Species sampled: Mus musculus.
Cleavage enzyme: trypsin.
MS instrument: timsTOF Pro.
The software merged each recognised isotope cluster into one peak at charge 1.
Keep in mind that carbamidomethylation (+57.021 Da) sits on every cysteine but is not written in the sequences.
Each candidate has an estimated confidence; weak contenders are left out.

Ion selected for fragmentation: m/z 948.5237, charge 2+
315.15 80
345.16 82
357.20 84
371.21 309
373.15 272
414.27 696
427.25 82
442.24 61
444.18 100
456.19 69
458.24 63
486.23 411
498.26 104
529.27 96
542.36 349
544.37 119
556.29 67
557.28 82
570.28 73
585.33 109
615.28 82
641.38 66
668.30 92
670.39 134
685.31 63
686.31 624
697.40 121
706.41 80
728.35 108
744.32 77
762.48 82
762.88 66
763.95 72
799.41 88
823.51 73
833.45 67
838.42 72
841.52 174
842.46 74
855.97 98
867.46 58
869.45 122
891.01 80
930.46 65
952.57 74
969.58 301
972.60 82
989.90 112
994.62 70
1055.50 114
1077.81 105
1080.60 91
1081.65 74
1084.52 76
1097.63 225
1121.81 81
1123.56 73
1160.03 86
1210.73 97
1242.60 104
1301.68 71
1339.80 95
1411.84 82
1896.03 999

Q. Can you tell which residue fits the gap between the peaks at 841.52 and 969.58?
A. The residue mass of glutamine (Q) is 128.06, which matches the gap of 128.06.

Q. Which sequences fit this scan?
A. DAWLAELQQWLKPGLK (near certain, 99%)

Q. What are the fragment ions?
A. 414.27 -> y(4), 542.36 -> y(5), 841.52 -> y(7), 969.58 -> y(8), 1097.63 -> y(9), 1210.73 -> y(10), 670.39 -> y(11)(2+), 891.01 -> y(15)(2+), 373.15 -> b(3), 486.23 -> b(4), 686.31 -> b(6), 799.41 -> b(7), 1055.50 -> b(9), 952.57 -> y(8)-NH3, 1080.60 -> y(9)-NH3, 697.40 -> y(12)-NH3(2+), 668.30 -> b(6)-H2O, 345.16 -> a(3), 458.24 -> a(4), 1896.03 -> precursor, 371.21 -> int. AWL, 442.24 -> int. AWLA, 556.29 -> int. LQQW

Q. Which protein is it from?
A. Monocyte differentiation antigen CD14 (Cd14, P10810), residues 154 to 169.

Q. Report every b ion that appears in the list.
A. b3, b4, b6, b7 and b9.